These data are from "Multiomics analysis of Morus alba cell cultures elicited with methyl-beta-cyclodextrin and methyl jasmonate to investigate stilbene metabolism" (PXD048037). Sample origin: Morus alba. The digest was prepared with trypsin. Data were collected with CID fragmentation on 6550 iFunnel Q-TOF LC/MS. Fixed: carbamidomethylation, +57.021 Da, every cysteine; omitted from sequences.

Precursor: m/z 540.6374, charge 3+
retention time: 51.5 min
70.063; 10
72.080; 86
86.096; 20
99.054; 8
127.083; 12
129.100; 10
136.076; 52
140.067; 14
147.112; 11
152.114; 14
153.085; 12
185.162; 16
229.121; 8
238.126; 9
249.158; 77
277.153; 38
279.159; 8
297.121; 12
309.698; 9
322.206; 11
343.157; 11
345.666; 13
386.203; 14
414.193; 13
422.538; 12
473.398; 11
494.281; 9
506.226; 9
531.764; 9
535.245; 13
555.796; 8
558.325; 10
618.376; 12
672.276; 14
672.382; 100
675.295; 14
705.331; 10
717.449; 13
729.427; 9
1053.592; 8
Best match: YIVENANVVETIKK
Assignment confidence: probable
Runners-up: none
PTMs: none; Calculated monoisotopic mass: 1618.8930 Da; Mass error: -1.6 ppm; Intensity explained: 57%; Bond coverage: 5 of 13; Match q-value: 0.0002; Order not fixed by the main ion series: Y1-I2, V3-E4, N5-V8, E10-K13
Ions assigned: 72.080 is immonium V, 86.096 is immonium L/I, 136.076 is immonium Y, 147.112 is y1, 249.158 is a2, 277.153 is b2, 309.698 is y5²⁺, 558.325 is y10²⁺, 618.376 is y5, 672.382 is y12²⁺, 717.449 is y6